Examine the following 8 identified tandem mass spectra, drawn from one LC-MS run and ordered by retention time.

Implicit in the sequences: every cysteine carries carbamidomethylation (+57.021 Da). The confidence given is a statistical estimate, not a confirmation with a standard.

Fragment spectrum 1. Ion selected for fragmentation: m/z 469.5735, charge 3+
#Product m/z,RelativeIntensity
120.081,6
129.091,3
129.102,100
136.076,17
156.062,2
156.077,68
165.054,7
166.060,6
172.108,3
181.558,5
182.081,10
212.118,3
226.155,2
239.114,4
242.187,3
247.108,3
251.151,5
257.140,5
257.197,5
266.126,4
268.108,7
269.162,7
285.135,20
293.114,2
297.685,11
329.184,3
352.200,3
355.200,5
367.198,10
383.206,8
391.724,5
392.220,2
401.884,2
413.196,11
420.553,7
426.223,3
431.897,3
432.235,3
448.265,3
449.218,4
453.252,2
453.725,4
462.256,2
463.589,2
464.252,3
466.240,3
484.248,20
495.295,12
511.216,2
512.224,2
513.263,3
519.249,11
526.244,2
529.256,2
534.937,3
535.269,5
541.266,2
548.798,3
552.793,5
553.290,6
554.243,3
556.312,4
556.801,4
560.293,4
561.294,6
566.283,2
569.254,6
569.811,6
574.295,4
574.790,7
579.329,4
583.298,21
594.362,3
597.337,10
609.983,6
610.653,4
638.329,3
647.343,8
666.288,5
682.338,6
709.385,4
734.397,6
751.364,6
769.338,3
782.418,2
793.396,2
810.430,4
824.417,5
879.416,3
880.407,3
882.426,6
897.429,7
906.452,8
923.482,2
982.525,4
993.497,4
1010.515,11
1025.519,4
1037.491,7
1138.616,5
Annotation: 182.081 is y1; 367.198 is y3; 495.295 is y4; 594.362 is y5; 297.685 is y5^2; 709.385 is y6; 355.200 is y6^2; 824.417 is y7; 923.482 is y8; 420.553 is y11^3; 285.135 is b2; 413.196 is b3; 583.298 is b5; 906.452 is y8-NH3; 552.793 is y10-H2O^2; 257.140 is a2; 120.081 is imm F; 136.076 is imm Y; 553.290 is y10-H2O^2 iso1
Rank 1: FHQAVDDVKKGY (confidence 0.99)
Chemical formula: C64H95N17O19; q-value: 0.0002

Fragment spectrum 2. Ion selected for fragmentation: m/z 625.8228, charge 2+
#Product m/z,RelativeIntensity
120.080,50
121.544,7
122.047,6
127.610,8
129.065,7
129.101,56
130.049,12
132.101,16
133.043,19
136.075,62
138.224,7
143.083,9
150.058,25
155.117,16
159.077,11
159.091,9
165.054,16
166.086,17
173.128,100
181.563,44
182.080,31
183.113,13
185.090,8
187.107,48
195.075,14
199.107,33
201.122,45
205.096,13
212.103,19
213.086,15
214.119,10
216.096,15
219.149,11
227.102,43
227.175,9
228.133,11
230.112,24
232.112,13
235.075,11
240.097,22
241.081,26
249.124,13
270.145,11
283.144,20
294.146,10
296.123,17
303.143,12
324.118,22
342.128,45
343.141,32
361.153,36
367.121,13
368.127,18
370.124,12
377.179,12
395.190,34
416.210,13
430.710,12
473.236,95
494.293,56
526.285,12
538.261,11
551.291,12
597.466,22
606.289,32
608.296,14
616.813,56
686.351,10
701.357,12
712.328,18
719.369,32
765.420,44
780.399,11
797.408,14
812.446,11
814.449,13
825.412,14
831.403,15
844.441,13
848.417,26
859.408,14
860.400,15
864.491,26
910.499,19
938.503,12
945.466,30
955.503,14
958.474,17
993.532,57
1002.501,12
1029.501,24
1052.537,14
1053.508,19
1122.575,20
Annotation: 182.080 is y1; 296.123 is y2; 765.420 is y6; 864.491 is y7; 993.532 is y8; 1122.575 is y9; 240.097 is b2-H2O; 241.081 is b2-NH3; 370.124 is b3-NH3; 712.328 is b6-NH3; 825.412 is b7-NH3; 1052.537 is b9-NH3; 230.112 is a2; 616.813 is parent-H2O^2; 136.075 is imm Y
Rank 1: QEEVSRIINY (confidence 0.99)
Chemical formula: C54H87N15O19; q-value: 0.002

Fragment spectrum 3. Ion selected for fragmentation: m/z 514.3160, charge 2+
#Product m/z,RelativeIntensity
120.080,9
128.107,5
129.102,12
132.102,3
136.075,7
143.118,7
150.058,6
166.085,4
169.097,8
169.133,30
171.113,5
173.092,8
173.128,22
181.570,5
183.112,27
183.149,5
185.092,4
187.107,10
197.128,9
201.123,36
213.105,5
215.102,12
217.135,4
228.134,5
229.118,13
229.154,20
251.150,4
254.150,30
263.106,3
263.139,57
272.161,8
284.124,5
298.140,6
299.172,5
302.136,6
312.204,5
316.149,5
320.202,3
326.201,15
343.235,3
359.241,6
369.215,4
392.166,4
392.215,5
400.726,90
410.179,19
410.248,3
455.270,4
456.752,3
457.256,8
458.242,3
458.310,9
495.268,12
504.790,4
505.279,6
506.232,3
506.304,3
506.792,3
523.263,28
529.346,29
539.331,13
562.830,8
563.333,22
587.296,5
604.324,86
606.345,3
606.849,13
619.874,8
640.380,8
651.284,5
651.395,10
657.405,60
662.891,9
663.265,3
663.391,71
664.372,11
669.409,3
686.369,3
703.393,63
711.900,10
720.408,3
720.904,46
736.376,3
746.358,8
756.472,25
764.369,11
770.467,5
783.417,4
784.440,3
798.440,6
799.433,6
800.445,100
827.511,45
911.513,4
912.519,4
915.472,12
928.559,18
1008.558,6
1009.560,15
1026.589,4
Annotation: 132.102 is y1; 359.241 is y3; 458.310 is y4; 529.346 is y5; 657.405 is y6; 756.472 is y7; 827.511 is y8; 928.559 is y9; 201.123 is b2; 272.161 is b3; 640.380 is y6-NH3; 183.112 is b2-H2O; 254.150 is b3-H2O; 173.128 is a2; 299.172 is int AVQ; 455.270 is int QAVR
Rank 1: VTAVQAVRAL (confidence 0.99)
Chemical formula: C45H82N14O13; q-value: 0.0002

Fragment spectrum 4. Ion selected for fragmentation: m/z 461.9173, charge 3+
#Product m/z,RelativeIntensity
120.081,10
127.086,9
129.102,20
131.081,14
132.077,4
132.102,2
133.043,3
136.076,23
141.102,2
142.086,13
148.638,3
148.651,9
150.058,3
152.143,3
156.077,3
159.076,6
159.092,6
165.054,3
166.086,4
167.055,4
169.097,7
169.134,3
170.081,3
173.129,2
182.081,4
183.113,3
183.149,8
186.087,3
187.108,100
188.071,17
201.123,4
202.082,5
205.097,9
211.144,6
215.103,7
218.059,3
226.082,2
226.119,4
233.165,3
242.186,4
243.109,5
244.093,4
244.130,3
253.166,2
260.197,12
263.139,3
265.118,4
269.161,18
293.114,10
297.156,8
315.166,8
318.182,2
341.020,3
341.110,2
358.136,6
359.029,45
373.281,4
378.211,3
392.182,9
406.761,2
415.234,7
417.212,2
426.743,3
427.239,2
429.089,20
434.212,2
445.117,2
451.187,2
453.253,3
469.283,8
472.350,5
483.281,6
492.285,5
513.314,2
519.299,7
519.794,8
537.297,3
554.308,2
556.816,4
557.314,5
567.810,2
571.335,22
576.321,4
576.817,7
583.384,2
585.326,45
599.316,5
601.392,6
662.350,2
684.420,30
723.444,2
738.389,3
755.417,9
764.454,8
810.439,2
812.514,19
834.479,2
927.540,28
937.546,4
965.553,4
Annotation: 205.097 is y1; 318.182 is y2; 415.234 is y3; 571.335 is y4; 684.420 is y5; 812.514 is y6; 406.761 is y6^2; 927.540 is y7; 556.816 is y9^2; 585.326 is y10^2; 215.103 is b2; 554.308 is y4-NH3; 519.299 is y8-H2O^2; 519.794 is y8-NH3^2; 576.321 is y10-H2O^2; 576.817 is y10-NH3^2; 187.108 is a2; 244.130 is a3; 243.109 is int GGQ; 358.136 is int GGQD; 513.314 is int DKIR; 159.092 is imm W; 557.314 is y9^2 iso1
Rank 1: DVGGQDKIRPLW (confidence 0.99)
Chemical formula: C62H98N18O18; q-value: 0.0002

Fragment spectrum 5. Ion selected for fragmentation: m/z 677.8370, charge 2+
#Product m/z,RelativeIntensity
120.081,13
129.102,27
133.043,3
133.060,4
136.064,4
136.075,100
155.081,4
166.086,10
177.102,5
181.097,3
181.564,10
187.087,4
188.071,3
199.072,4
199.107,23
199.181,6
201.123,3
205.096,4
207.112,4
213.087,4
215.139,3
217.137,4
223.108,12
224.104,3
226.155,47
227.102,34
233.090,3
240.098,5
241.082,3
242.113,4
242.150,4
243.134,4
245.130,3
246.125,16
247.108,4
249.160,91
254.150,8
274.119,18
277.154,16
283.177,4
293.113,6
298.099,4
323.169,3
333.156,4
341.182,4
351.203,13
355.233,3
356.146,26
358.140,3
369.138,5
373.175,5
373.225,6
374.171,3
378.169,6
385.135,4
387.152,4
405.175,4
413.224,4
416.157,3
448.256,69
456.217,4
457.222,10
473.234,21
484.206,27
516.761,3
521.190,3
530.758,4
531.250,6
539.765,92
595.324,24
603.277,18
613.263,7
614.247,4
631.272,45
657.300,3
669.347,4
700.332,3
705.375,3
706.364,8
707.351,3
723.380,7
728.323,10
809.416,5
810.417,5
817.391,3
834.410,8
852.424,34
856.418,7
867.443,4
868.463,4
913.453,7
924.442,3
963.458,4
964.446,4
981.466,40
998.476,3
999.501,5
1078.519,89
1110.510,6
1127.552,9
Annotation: 166.086 is y1; 223.108 is y2; 351.203 is y3; 448.256 is y4; 595.324 is y5; 723.380 is y6; 852.424 is y7; 981.466 is y8; 1078.519 is y9; 539.765 is y9^2; 277.154 is b2; 205.096 is y2-H2O; 834.410 is y7-H2O; 963.458 is y8-H2O; 964.446 is y8-NH3; 530.758 is y9-H2O^2; 531.250 is y9-NH3^2; 249.160 is a2; 199.107 is int PE-CO; 226.155 is int PK; 227.102 is int PE; 245.130 is int FP; 283.177 is int PKG; 356.146 is int PEE; 369.138 is int EEQ-H2O; 373.225 is int FPK; 387.152 is int EEQ; 405.175 is int EQF; 484.206 is int PEEQ; 631.272 is int PEEQF; 728.323 is int PEEQFP; 120.081 is imm F; 136.075 is imm Y
Rank 1: YLPEEQFPKGF (confidence 0.99)
Chemical formula: C66H91N13O18; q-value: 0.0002

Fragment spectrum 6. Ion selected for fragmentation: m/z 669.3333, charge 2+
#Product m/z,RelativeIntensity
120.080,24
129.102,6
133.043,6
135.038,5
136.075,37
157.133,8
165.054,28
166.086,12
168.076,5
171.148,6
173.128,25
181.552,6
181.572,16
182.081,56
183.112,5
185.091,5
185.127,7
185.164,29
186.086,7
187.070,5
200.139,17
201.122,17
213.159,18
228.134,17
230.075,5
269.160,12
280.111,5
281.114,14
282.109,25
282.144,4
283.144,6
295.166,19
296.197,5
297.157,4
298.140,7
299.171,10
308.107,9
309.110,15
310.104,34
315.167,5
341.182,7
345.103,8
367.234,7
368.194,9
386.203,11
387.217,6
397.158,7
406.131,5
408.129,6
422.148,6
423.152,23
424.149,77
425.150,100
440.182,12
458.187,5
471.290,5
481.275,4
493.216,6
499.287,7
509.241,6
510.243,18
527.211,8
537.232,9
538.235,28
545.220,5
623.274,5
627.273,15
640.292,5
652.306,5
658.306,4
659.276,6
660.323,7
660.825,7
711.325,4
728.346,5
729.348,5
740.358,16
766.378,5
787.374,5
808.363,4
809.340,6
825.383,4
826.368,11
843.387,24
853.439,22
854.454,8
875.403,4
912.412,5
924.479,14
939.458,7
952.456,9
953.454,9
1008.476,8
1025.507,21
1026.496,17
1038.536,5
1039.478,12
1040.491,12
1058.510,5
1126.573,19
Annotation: 182.081 is y1; 295.166 is y2; 952.456 is y8; 1039.478 is y9; 185.127 is b2; 299.171 is b3; 386.203 is b4; 499.287 is b5; 728.346 is b7; 843.387 is b8; 282.144 is b3-NH3; 368.194 is b4-H2O; 481.275 is b5-H2O; 711.325 is b7-NH3; 825.383 is b8-H2O; 826.368 is b8-NH3; 939.458 is b9-NH3; 1025.507 is b10-H2O; 157.133 is a2; 471.290 is a5; 660.323 is parent-H2O^2; 660.825 is parent-NH3^2; 297.157 is int NSL-H2O; 315.167 is int NSL; 345.103 is int NDD; 458.187 is int LNDD; 136.075 is imm Y; 953.454 is y8 iso1
Rank 1: IANSLNDDISLY (confidence 0.99)
Chemical formula: C58H92N14O22; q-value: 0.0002

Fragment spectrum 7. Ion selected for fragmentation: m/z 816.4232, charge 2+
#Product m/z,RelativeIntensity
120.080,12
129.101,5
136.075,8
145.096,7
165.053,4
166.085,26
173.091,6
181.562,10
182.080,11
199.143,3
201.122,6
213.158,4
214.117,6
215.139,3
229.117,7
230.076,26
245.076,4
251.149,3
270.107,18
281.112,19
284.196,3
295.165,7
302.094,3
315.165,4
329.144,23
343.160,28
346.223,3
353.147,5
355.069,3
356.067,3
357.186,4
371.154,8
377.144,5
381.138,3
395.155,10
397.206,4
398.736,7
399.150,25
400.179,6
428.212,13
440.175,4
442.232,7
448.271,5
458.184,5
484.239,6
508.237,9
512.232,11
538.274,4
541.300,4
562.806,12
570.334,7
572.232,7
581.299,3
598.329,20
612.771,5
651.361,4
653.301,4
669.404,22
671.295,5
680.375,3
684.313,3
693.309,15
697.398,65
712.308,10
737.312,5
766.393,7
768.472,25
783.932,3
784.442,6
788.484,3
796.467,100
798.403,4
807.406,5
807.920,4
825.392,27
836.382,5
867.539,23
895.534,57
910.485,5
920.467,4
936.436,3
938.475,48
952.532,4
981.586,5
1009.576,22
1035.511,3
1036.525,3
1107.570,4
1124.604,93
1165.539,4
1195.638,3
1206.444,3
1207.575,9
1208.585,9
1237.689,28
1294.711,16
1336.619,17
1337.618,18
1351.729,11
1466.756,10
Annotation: 166.085 is y1; 281.112 is y2; 395.155 is y4; 508.237 is y5; 737.312 is y7; 836.382 is y8; 357.186 is b3; 598.329 is b6; 697.398 is b7; 796.467 is b8; 398.736 is b8^2; 895.534 is b9; 448.271 is b9^2; 1009.576 is b10; 1124.604 is b11; 562.806 is b11^2; 1237.689 is b12; 1294.711 is b13; 1351.729 is b14; 1466.756 is b15; 377.144 is y4-H2O; 581.299 is b6-NH3; 680.375 is b7-NH3; 1107.570 is b11-NH3; 173.091 is a2; 570.334 is a6; 669.404 is a7; 768.472 is a8; 867.539 is a9; 981.586 is a10; 199.143 is int VV; 201.122 is int DL-CO; 213.158 is int LV; 214.117 is int VN; 229.117 is int DL; 230.076 is int ND; 284.196 is int ALV; 329.144 is int VND; 343.160 is int NDL; 400.179 is int NDLG; 428.212 is int VVND; 442.232 is int VNDL; 120.080 is imm F
Rank 1: AERGALVVVNDLGGDF (confidence 0.99)
Chemical formula: C71H114N20O24; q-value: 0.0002
Likely co-fragmented peptide: TADGMVHLLPGDELY (2+, m/z 815.89): 182.080 is y1; 295.165 is y2; 693.309 is y6; 712.308 is b7; 825.392 is b8; 938.475 is b9; 1207.575 is b12; 1336.619 is b13

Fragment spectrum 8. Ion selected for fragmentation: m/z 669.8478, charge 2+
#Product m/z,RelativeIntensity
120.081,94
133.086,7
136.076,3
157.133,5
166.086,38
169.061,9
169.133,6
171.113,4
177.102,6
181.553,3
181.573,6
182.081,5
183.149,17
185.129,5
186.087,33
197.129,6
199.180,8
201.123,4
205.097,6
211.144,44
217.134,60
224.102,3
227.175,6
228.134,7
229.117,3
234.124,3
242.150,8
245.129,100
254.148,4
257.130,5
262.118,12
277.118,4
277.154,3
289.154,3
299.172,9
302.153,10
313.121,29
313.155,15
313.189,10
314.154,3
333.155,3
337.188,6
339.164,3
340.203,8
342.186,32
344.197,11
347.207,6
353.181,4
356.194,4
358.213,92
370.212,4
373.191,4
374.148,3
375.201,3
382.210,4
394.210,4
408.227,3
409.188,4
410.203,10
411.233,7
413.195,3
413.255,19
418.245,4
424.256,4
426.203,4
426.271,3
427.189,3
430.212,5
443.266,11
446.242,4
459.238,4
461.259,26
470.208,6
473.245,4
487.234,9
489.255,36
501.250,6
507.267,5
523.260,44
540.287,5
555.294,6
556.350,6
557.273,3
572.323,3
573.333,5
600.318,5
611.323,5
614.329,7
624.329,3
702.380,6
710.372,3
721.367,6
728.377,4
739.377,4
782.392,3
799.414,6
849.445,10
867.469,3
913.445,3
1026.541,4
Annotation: 166.086 is y1; 313.155 is y2; 540.287 is y5; 611.323 is y6; 739.377 is y7; 186.087 is b2; 299.172 is b3; 356.194 is b4; 487.234 is b5; 600.318 is b6; 728.377 is b7; 799.414 is b8; 1026.541 is b11; 409.188 is y4-H2O; 169.061 is b2-NH3; 339.164 is b4-NH3; 470.208 is b5-NH3; 710.372 is b7-H2O; 782.392 is b8-NH3; 459.238 is a5; 572.323 is a6; 228.134 is int LGG; 242.150 is int ALG; 262.118 is int GGF; 302.153 is int IGM; 313.189 is int IQA; 370.212 is int QALG; 373.191 is int MIQ; 375.201 is int LGGF; 426.271 is int IQAL; 430.212 is int QIGM; 120.081 is imm F
Rank 1: GQIGMIQALGGFF (confidence 0.99)
Chemical formula: C62H95N15O16S; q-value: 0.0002

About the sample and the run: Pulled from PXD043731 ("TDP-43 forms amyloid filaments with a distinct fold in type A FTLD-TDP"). Sample from Homo sapiens. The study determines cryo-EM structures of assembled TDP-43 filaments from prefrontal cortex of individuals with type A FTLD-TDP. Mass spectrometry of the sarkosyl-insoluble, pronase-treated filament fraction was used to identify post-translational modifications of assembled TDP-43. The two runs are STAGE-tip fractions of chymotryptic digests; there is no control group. Proteins were digested with chymotrypsin. Fragmentation by HCD; spectra measured on Orbitrap Eclipse.